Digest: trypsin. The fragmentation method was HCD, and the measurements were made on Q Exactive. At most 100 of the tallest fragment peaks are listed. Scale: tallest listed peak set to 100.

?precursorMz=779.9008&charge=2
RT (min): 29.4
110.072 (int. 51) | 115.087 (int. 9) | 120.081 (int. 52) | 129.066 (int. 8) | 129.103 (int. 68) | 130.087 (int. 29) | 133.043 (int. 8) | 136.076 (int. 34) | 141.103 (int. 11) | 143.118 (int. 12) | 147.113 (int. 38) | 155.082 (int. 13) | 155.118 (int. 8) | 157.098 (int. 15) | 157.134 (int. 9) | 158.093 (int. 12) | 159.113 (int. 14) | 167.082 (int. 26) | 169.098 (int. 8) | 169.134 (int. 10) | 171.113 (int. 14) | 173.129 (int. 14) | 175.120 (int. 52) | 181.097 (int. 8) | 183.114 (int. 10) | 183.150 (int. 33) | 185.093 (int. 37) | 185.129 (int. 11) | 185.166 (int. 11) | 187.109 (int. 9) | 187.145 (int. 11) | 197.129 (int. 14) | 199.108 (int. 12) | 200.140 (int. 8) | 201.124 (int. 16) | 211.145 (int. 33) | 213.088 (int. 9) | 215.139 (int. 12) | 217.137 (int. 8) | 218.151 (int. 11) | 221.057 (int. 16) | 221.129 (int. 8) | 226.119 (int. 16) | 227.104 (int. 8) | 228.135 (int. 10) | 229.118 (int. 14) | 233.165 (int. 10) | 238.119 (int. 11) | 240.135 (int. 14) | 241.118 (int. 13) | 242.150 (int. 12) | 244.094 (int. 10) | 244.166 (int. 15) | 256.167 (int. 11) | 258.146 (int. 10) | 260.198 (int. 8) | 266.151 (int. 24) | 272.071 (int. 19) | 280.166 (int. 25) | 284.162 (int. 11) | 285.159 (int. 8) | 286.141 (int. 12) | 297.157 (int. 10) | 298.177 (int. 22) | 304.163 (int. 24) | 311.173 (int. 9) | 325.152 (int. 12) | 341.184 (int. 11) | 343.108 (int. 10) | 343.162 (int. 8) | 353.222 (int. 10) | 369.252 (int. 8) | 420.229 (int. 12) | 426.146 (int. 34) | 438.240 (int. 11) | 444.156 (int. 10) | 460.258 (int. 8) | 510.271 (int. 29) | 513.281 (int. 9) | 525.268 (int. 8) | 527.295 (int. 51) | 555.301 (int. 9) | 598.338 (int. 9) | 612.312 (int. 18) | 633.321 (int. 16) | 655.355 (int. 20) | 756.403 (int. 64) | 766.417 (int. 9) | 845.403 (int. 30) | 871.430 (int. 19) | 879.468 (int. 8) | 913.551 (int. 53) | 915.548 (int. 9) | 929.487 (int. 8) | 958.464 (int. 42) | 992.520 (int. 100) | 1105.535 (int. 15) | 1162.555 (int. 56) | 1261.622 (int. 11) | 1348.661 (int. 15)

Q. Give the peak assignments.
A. {"y1+": 175.120, "y2+": 304.163, "b2+": 157.098, "b3+": 286.141, "b4+": 343.162, "b8+": 756.403, "b9+": 871.430, "b10+": 958.464, "y1-NH3+": 158.093, "b4-H2O+": 325.152, "b5-H2O+": 438.240, "a2+": 129.103, "a3+": 258.146}

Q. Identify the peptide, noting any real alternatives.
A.
#1 VGEGLGSRDSLSPER: 99%

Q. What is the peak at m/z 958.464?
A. The peak at m/z 958.464 comes from b10+, that is, the first 10 residues (VGEGLGSRDS), charge 1+.